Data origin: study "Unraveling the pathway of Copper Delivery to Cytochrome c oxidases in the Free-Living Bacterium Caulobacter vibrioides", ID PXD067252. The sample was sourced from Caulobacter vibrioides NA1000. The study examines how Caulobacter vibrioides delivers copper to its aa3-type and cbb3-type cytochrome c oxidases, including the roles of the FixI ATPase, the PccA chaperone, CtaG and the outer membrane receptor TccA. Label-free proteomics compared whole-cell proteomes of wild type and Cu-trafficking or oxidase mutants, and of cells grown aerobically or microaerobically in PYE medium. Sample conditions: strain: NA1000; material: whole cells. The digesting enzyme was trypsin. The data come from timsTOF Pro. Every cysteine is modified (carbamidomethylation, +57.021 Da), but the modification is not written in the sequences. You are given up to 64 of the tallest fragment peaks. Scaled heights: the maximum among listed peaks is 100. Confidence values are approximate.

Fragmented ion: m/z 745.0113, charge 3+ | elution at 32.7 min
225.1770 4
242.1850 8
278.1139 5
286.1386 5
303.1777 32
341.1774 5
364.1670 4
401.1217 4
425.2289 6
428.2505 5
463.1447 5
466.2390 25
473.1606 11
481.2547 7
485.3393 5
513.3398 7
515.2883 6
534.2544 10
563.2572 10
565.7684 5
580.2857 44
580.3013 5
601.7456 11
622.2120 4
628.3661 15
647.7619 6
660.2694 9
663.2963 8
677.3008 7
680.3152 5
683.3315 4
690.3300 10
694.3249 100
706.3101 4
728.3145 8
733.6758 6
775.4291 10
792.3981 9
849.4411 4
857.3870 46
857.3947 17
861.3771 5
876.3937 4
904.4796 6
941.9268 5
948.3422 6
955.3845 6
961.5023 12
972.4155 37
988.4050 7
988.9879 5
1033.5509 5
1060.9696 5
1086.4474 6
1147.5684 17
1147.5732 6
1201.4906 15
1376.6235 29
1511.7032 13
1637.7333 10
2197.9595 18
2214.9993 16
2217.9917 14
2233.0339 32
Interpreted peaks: b2 at 242.1850, int. YN at 278.1139, int. GLD at 286.1386, y3 at 303.1777, y4 at 466.2390, b9(2+) at 481.2547, b5 at 513.3398, y5-NH3 at 563.2572, b11-NH3(2+) at 565.7684, y5 at 580.2857, b6 at 628.3661, y6-NH3 at 677.3008, b13-NH3(2+) at 680.3152, y6 at 694.3249, b7 at 775.4291, y7 at 857.3870, b8 at 904.4796, y8-NH3 at 955.3845, b9 at 961.5023, y8 at 972.4155, y9 at 1086.4474, b11 at 1147.5684, y10 at 1201.4906, b13 at 1376.6235
Sequences that fit: {"LKTGLDFEGADNDYNNYGAR": 0.99}
Calculated monoisotopic mass: 2232.0083 Da | Precursor mass error: +1.7 ppm | Cleavages seen: 14 of 19 | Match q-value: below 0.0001 | Precursor neutral mass: 2232.012 Da